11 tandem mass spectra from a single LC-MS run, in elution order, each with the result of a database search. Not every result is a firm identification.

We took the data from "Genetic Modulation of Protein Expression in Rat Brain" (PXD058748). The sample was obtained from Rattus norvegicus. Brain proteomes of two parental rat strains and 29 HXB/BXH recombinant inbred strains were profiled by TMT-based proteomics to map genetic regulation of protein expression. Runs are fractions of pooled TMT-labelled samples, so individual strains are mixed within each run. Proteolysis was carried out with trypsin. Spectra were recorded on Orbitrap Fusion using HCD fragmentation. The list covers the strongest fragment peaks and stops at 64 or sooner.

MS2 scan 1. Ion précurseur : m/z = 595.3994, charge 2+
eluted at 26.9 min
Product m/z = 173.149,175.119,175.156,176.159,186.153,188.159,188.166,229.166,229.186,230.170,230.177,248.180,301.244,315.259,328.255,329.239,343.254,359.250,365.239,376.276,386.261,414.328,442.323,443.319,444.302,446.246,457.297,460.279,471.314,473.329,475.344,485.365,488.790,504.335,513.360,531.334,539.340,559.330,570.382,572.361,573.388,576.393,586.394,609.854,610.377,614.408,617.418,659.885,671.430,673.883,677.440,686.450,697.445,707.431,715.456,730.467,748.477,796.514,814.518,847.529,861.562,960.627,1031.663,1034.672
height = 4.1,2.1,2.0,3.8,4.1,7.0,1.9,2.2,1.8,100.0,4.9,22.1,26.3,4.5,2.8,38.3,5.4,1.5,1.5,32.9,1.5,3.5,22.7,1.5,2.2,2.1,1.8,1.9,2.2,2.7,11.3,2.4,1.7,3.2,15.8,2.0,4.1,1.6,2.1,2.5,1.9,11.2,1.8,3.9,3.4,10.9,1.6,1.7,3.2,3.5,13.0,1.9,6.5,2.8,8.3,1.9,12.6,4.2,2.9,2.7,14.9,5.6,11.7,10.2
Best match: (tmt)-VLATTVK(tmt)
Reliability: 90%
Peak annotations: y1 +K(tmt) = 376.28; y2 +V = 475.34; y3 +T = 576.39; y4 +T = 677.44; y5 +A = 748.48; y6 +L = 861.56; b1 +(tmt)-V = 329.24; b2 +L = 442.32; b3 +A = 513.36; b4 +T = 614.41; b5 +T = 715.46; b6 +V = 814.52; y1-17 = 359.25; y5-18 = 730.47; b5-18 = 697.45; b6-18 = 796.51; a1 = 301.24; a2 = 414.33; a3 = 485.37; prec-18^2 = 586.39; tag ion = 230.17

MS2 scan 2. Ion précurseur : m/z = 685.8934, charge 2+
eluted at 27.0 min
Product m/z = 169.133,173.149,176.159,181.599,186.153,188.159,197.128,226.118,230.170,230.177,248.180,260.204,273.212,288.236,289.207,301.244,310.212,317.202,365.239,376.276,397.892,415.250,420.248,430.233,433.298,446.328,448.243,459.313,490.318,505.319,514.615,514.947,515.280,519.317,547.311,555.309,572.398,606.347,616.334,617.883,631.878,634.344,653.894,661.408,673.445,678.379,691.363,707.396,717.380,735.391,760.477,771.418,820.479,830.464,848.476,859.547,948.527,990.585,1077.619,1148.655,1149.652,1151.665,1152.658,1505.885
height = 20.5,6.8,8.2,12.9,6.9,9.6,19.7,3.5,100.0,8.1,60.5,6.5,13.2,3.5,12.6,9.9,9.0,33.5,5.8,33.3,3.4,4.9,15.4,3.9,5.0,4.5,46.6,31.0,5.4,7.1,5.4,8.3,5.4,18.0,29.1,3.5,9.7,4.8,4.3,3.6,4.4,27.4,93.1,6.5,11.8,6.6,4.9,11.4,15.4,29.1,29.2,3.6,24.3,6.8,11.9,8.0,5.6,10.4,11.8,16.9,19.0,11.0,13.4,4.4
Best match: (tmt)-SMVSTIM(ox)K(tmt)
Reliability: 95%
Peak annotations: y1 +K(tmt) = 376.28; b1 +(tmt)-S = 317.20; b2 +M = 448.24; b3 +V = 547.31; b4 +S = 634.34; b5 +T = 735.39; b6 +I = 848.48; y2-64 = 459.31; y3-64 = 572.40; y4-64 = 673.45; y5-64 = 760.48; y6-64 = 859.55; y7-64 = 990.59; b2-18 = 430.23; b4-18 = 616.33; b5-18 = 717.38; b6-18 = 830.46; a1 = 289.21; a2 = 420.25; a3 = 519.32; a4 = 606.35; a5 = 707.40; a6 = 820.48; prec-64^2 = 653.89; tag ion = 230.17

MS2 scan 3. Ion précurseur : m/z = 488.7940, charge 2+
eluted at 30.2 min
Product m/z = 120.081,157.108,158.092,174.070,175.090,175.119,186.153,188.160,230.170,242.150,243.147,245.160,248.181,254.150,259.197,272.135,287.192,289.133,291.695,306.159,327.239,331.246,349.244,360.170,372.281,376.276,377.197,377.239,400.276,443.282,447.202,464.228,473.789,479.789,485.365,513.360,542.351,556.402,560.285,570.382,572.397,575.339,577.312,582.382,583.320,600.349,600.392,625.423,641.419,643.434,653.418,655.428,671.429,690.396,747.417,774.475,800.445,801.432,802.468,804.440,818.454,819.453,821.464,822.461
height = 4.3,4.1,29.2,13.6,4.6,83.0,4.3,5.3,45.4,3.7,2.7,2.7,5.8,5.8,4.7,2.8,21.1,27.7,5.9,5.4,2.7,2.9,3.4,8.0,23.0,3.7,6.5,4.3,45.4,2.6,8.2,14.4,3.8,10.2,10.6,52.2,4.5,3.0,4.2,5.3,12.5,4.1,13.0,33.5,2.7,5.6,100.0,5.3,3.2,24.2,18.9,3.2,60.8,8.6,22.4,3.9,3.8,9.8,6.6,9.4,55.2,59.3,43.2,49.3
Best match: (tmt)-GLLSAMR
Reliability: 90%
Peak annotations: y1 +R = 175.12; y2 +M = 306.16; y3 +A = 377.20; y4 +S = 464.23; y5 +L = 577.31; y6 +L = 690.40; b1 +(tmt)-G = 287.19; b2 +L = 400.28; b3 +L = 513.36; b4 +S = 600.39; b5 +A = 671.43; b6 +M = 802.47; y1-18 = 157.11; y1-17 = 158.09; y2-17 = 289.13; y3-17 = 360.17; y4-17 = 447.20; y5-17 = 560.29; b4-18 = 582.38; b5-18 = 653.42; a1 = 259.20; a2 = 372.28; a3 = 485.37; a4 = 572.40; a5 = 643.43; a6 = 774.48; prec-18^2 = 479.79; tag ion = 230.17

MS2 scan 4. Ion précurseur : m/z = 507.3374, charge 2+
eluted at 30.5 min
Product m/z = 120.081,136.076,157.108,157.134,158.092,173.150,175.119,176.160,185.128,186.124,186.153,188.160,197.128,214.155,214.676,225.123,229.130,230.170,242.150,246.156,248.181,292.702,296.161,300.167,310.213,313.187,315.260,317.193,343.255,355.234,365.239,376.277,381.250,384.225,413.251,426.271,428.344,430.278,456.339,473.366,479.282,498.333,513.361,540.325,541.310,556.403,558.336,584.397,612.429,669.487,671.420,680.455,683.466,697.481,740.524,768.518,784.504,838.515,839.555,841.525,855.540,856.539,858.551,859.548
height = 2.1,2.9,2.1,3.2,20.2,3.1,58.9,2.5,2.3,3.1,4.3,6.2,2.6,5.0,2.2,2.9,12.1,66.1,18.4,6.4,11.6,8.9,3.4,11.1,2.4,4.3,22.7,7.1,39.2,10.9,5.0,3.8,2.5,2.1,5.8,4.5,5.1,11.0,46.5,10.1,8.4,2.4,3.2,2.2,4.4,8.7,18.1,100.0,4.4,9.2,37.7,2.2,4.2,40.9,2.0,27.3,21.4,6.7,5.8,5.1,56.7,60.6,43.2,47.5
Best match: (tmt)-LIQIAAR
Reliability: 45%
Could also be: (tmt)-ILQLAAR, 45%
The I/L forms fit the peaks equally well.
Peak annotations for the leading candidate: y1 +R = 175.12; y2 +A = 246.16; y3 +A = 317.19; y4 +I = 430.28; y5 +Q = 558.34; y6 +I = 671.42; b1 +(tmt)-L = 343.26; b2 +I = 456.34; b3 +Q = 584.40; b4 +I = 697.48; b5 +A = 768.52; b6 +A = 839.56; y1-18 = 157.11; y1-17 = 158.09; y2-17 = 229.13; y3-17 = 300.17; y4-17 = 413.25; y5-17 = 541.31; b4-17 = 680.46; a1 = 315.26; a2 = 428.34; a3 = 556.40; a4 = 669.49; a5 = 740.52; prec-18^2 = 498.33; internal-IA-28 = 157.13; internal-IA = 185.13; internal-IQ-28 = 214.16; internal-IQ = 242.15; internal-QIA = 313.19; internal-IQI = 355.23; internal-QIAA = 384.23; internal-IQIA = 426.27; tag ion = 230.17

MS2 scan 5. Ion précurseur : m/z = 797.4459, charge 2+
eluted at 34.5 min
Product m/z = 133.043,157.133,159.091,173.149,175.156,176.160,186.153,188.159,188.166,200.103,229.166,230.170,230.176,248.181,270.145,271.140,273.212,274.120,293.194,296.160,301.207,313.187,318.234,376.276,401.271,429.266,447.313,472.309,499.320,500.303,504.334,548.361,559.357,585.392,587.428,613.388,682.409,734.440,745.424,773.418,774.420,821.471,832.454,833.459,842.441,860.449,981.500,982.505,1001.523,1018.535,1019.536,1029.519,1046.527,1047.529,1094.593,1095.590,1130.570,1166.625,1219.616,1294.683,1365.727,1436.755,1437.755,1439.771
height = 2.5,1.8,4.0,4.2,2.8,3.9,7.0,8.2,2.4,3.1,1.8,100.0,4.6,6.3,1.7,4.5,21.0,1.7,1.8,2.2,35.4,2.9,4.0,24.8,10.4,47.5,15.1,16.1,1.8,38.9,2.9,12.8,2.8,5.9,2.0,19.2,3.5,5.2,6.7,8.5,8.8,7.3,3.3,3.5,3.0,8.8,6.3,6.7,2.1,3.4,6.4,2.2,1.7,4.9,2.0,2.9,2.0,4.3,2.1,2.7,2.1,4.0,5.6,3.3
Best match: (tmt)-AQALC(cam)SWTAK(tmt)
Reliability: 99%
Peak annotations: y1 +K(tmt) = 376.28; y2 +A = 447.31; y3 +T = 548.36; y4 +W = 734.44; y5 +S = 821.47; y6 +C(cam) = 981.50; y7 +L = 1094.59; b1 +(tmt)-A = 301.21; b2 +Q = 429.27; b3 +A = 500.30; b4 +L = 613.39; b5 +C(cam) = 773.42; b6 +S = 860.45; b7 +W = 1046.53; b6-18 = 842.44; a1 = 273.21; a2 = 401.27; a3 = 472.31; a4 = 585.39; a5 = 745.42; a6 = 832.45; a7 = 1018.54; internal-QA = 200.10; internal-LC(cam) = 274.12; internal-QAL = 313.19; immonium C(cam) = 133.04; immonium W = 159.09; tag ion = 230.17; a6 M+1 = 833.46; y6 M+1 = 982.51

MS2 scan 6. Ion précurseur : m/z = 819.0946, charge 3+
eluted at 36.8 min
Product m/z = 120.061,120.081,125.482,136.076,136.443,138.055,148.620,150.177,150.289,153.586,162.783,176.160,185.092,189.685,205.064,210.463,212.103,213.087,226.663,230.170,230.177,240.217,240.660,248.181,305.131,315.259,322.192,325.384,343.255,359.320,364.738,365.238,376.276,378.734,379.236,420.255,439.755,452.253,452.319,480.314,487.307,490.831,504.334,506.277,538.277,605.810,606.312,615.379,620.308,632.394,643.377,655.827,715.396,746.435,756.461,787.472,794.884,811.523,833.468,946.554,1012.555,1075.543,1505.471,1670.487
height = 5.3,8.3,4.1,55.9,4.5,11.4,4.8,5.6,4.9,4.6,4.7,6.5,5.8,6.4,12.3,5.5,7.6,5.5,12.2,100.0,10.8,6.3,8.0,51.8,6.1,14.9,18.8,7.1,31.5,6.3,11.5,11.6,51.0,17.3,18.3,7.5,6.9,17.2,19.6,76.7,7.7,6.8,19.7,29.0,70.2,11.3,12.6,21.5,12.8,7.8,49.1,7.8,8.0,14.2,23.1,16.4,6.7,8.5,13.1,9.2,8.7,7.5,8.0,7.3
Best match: (tmt)-LHYIM(ox)GDYAEALSNQQK(tmt)
Reliability: 99%
Peak annotations: y1 +K(tmt) = 376.28; y2 +Q = 504.33; y3 +Q = 632.39; y4 +N = 746.44; y5 +S = 833.47; y6 +L = 946.55; b1 +(tmt)-L = 343.26; b2 +H = 480.31; b2^2 = 240.66; b3 +Y = 643.38; b3^2 = 322.19; b4 +I = 756.46; b4^2 = 378.73; b5^2 +M(ox) = 452.25; b7 +GD = 1075.54; b7^2 = 538.28; y2-17 = 487.31; a1 = 315.26; a2 = 452.32; a3 = 615.38; internal-M(ox)G = 205.06; immonium Y = 136.08; tag ion = 230.17

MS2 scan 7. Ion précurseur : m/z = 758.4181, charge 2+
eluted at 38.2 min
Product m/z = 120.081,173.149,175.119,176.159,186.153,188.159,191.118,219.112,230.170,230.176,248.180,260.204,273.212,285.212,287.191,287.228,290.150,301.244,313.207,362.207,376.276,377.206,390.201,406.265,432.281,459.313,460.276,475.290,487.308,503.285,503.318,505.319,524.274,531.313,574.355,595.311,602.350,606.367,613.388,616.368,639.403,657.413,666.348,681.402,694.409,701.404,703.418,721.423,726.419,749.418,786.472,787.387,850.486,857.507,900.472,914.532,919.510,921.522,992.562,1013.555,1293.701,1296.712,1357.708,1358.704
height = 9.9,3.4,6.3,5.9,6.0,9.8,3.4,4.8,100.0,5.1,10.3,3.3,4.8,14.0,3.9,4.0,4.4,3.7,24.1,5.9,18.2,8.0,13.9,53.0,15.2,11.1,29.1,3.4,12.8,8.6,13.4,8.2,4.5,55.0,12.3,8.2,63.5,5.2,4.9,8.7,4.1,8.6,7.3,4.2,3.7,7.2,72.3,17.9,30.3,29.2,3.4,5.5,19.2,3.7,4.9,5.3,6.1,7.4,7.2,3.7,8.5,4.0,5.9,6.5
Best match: (tmt)-C(cam)LIIGAGPC(cam)GLR
Reliability: 85%
Could also be: anything else, 15%
Peak annotations: y1 +R = 175.12; y8 = 787.39; y9 +I = 900.47; y10 +I = 1013.56; b1 +(tmt)-C(cam) = 390.20; b2 +L = 503.29; b3 +I = 616.37; b5 +IG = 786.47; b6 +A = 857.51; b7 +G = 914.53; a1 = 362.21; a2 = 475.29; prec-18^2 = 749.42; tag ion = 230.17

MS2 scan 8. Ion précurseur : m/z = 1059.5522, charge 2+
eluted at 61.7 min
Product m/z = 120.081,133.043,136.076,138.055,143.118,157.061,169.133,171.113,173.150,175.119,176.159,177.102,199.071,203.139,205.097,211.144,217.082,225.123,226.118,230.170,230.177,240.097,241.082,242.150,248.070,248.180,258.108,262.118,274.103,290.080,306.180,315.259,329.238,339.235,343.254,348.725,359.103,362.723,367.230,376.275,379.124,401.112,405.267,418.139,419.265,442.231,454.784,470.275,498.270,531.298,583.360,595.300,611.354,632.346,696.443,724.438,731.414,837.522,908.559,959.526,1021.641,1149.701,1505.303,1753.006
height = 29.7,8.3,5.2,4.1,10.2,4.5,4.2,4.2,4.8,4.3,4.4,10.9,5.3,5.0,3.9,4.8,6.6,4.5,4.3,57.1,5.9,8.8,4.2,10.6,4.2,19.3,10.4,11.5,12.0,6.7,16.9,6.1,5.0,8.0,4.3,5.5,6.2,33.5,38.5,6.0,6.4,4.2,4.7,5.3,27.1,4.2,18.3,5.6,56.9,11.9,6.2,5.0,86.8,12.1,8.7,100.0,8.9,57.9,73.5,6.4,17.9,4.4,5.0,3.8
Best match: (tmt)-HMLLLAIQEC(cam)SEGFGLA
Reliability: 95%
Peak annotations: y2 +LA = 203.14; b1 +(tmt)-H = 367.23; b2 +M = 498.27; b3 +L = 611.35; b4 +L = 724.44; b5 +L = 837.52; b6 +A = 908.56; b7 +I = 1021.64; b8 +Q = 1149.70; y3-18 = 242.15; a1 = 339.24; a2 = 470.28; a3 = 583.36; a4 = 696.44; internal-GL-28 = 143.12; internal-GL = 171.11; internal-GF-28 = 177.10; internal-SE-18 = 199.07; internal-GF = 205.10; internal-SE = 217.08; internal-QE-18 = 240.10; internal-C(cam)S = 248.07; internal-QE = 258.11; internal-GFG = 262.12; internal-SEG = 274.10; internal-EC(cam) = 290.08; internal-QEC(cam) = 418.14; internal-AIQE = 442.23; immonium F = 120.08; immonium C(cam) = 133.04; tag ion = 230.17

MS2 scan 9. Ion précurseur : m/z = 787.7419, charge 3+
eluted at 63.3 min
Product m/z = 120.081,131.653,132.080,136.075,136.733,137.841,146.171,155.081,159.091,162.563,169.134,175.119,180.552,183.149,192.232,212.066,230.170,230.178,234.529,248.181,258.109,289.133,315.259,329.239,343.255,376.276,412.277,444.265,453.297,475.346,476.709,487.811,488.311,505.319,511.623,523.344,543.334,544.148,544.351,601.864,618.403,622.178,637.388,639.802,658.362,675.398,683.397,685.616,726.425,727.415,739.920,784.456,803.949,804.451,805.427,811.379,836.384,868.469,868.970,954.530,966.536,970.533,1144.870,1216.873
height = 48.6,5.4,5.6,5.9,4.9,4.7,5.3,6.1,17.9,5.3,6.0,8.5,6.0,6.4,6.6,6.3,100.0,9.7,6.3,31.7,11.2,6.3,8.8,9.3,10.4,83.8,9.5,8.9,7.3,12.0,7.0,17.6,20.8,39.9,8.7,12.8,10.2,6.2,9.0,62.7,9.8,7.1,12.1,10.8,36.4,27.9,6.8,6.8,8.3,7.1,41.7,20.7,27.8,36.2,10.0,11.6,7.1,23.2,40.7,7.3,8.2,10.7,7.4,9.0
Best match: (tmt)-VVDDFNNNMLWFNFK(tmt)
Reliability: 98%
Peak annotations: y1 +K(tmt) = 376.28; y2 +F = 523.34; y3 +N = 637.39; y4 +F = 784.46; y5 +W = 970.53; b1 +(tmt)-V = 329.24; b3 +VD = 543.33; b4 +D = 658.36; b5 +F = 805.43; immonium F = 120.08; immonium W = 159.09; tag ion = 230.17

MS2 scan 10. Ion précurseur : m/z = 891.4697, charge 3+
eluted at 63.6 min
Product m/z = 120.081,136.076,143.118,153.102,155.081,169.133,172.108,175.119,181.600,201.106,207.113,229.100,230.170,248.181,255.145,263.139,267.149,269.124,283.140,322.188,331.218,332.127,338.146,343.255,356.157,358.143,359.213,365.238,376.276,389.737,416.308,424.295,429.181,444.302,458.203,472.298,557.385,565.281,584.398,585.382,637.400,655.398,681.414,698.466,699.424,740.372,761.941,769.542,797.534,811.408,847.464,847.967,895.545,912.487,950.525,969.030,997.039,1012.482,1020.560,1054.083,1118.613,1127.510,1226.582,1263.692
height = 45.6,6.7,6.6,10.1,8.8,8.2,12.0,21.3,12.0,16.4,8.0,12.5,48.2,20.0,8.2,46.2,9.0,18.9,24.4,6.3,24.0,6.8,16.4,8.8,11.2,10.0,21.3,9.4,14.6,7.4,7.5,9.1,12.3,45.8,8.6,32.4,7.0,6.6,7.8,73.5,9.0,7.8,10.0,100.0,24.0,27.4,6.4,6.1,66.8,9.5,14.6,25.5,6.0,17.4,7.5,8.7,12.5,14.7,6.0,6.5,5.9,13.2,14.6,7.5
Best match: (tmt)-EILLVPGNSFFVDNSAPSSFFR
Reliability: 99%
Peak annotations: y1 +R = 175.12; y2 +F = 322.19; y6 = 740.37; y7 +A = 811.41; y9 +NS = 1012.48; y10 +D = 1127.51; y11 +V = 1226.58; b1 +(tmt)-E = 359.21; b2 +I = 472.30; b3 +L = 585.38; b4 +L = 698.47; b5 +V = 797.53; a1 = 331.22; a2 = 444.30; a3 = 557.39; a5 = 769.54; internal-PG = 155.08; internal-PGN = 269.12; internal-PGNS = 356.16; immonium F = 120.08; tag ion = 230.17

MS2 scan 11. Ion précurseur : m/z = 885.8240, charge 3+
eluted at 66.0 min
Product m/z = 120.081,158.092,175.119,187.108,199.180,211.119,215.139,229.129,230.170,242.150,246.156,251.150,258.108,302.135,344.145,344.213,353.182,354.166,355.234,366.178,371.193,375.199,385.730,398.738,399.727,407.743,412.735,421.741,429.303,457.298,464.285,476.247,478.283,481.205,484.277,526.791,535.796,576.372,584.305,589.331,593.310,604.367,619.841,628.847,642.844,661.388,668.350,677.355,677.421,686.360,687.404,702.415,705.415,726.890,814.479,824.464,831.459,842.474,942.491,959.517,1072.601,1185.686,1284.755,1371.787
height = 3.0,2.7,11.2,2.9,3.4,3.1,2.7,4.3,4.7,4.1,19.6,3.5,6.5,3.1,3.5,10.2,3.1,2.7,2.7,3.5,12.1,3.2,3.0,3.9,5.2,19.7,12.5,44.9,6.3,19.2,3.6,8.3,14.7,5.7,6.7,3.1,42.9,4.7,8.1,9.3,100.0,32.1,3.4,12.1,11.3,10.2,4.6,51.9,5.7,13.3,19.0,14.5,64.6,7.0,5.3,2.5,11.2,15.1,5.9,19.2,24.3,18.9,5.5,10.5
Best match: (tmt)-NLFTHLDDVSVLLQEIITEAR
Reliability: 99%
Peak annotations: y1 +R = 175.12; y2 +A = 246.16; y3 +E = 375.20; y4 +T = 476.25; y5 +I = 589.33; y6 +I = 702.42; y7 +E = 831.46; y8 +Q = 959.52; y9 +L = 1072.60; y10 +L = 1185.69; y11 +V = 1284.76; y12 +S = 1371.79; b1 +(tmt)-N = 344.21; b2 +L = 457.30; b3 +F = 604.37; b4 +T = 705.42; b5 +H = 842.47; b5^2 = 421.74; b6^2 +L = 478.28; b7^2 +D = 535.80; b8^2 +D = 593.31; b9^2 +V = 642.84; b10^2 +S = 686.36; y1-17 = 158.09; y2-17 = 229.13; y8-17 = 942.49; b4-18 = 687.40; b5-18 = 824.46; b5-18^2 = 412.74; b7-18^2 = 526.79; b8-18^2 = 584.31; b10-18^2 = 677.36; b11-18^2 = 726.89; a2 = 429.30; a3 = 576.37; a4 = 677.42; a5 = 814.48; internal-VS = 187.11; internal-IT = 215.14; internal-LQ = 242.15; internal-HL = 251.15; internal-QE = 258.11; internal-DVS = 302.14; internal-LDD = 344.15; internal-LQE-18 = 353.18; internal-LLQ = 355.23; internal-HLD = 366.18; internal-LQE = 371.19; internal-HLDD = 481.21; internal-LLQE = 484.28; immonium F = 120.08; tag ion = 230.17